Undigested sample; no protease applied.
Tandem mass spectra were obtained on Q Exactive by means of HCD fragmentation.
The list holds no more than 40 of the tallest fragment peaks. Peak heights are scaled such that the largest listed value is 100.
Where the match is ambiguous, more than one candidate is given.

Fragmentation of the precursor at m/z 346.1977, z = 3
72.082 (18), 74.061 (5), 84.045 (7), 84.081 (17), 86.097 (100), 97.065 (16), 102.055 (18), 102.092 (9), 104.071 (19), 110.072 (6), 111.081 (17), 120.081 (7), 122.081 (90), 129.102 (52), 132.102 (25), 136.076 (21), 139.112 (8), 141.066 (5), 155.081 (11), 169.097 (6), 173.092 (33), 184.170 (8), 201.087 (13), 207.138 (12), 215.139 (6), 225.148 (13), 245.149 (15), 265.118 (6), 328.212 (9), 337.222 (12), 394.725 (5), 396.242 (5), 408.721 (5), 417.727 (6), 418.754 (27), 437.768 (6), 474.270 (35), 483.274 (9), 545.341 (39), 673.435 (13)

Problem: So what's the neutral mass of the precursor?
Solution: Using (m/z − 1.00728) × 3, the mass is 1035.571 Da.

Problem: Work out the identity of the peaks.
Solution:
m/z 132.102: y1 +L
m/z 545.341: y5
m/z 673.435: y6 +K
m/z 337.222: y6^2
m/z 225.148: y6^3
m/z 418.754: y7^2 +Y
m/z 483.274: y8^2 +E
m/z 201.087: b2 +AE
m/z 215.139: y2-18
m/z 474.270: y8-18^2
m/z 173.092: a2
m/z 72.082: V immonium
m/z 74.061: T immonium
m/z 84.045: E-18 immonium
m/z 84.081: K-17 immonium
m/z 86.097: L/I immonium
m/z 102.055: E immonium
m/z 136.076: Y immonium

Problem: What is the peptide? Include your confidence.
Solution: {"AEYKGRVTL": "high"}